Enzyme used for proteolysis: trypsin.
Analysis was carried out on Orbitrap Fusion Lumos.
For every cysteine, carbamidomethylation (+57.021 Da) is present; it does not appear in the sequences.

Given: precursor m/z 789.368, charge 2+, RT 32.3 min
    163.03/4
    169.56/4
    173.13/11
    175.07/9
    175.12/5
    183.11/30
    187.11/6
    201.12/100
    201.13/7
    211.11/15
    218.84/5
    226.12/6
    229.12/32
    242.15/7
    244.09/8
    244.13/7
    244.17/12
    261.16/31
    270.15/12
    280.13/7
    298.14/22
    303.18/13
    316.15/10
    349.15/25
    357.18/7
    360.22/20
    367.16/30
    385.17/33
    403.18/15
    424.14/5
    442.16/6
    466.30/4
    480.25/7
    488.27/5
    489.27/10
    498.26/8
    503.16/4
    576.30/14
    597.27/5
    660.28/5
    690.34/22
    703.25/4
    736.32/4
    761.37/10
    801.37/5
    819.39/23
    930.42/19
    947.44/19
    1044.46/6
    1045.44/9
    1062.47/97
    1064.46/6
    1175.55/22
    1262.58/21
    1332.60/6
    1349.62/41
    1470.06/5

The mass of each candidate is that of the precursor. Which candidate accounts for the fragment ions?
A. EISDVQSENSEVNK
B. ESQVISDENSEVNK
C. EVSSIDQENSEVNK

C - EVSSIDQENSEVNK. b and y ions with a match: 6 for A, 6 for B and 14 for C.

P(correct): 99%
Ion assignments: 261.16 y(2), 360.22 y(3), 489.27 y(4), 576.30 y(5), 690.34 y(6), 819.39 y(7), 947.44 y(8), 1062.47 y(9), 1175.55 y(10), 1262.58 y(11), 1349.62 y(12), 229.12 b(2), 316.15 b(3), 403.18 b(4), 244.13 y(2)-NH3, 801.37 y(7)-H2O, 930.42 y(8)-NH3, 1044.46 y(9)-H2O, 1045.44 y(9)-NH3, 211.11 b(2)-H2O, 298.14 b(3)-H2O, 385.17 b(4)-H2O, 498.26 b(5)-H2O, 201.12 a(2), 175.07 int. SS, 187.11 int. VS, 244.09 int. DQ, 357.18 int. IDQ